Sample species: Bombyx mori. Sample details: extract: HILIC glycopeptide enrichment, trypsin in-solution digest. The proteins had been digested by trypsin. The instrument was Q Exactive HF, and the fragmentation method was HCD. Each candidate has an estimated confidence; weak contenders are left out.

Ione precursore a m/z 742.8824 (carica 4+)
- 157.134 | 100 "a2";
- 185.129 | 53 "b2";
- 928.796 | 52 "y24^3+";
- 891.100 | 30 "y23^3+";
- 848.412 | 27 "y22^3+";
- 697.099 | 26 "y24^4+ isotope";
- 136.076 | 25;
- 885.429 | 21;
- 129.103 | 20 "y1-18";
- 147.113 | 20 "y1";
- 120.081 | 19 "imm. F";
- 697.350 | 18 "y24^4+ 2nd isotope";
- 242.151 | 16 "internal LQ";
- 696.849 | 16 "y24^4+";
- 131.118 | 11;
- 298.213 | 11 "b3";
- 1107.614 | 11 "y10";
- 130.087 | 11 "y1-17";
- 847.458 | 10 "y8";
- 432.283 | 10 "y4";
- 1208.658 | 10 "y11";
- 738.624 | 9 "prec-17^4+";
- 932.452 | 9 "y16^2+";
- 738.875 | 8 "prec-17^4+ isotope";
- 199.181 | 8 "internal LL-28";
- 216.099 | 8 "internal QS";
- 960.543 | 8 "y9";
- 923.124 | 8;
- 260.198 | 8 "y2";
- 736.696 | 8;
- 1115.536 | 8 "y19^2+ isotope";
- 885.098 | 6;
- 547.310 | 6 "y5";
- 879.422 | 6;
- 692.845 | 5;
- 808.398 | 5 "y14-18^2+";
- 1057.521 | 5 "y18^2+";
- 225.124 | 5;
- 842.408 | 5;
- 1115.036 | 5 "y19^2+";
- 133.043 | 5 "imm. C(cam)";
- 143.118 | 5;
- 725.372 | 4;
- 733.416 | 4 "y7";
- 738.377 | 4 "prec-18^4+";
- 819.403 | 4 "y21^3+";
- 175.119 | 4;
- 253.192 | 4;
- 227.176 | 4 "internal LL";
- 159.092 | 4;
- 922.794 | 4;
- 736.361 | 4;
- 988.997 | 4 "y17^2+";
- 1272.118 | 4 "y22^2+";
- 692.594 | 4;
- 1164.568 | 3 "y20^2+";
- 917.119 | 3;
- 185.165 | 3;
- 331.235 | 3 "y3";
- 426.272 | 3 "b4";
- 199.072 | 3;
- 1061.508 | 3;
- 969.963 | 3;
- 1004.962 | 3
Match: ALLQSQVDHITEQC[Carbamidomethyl]HTFINSVDTAIK
Confidence: 0.99
Also possible: none in contention
Chemical formula: C128H206N36O43S | Precursor error: +8.2 ppm | Explained intensity: 79% | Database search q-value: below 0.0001 | Protein match: Sorting nexin (101740506, A0A8R2G958) | Organism: Bombyx mori | Measured neutral mass: 2967.500 Da | Order not fixed by the main ion series: A1-L2, T11-H15, S20-V21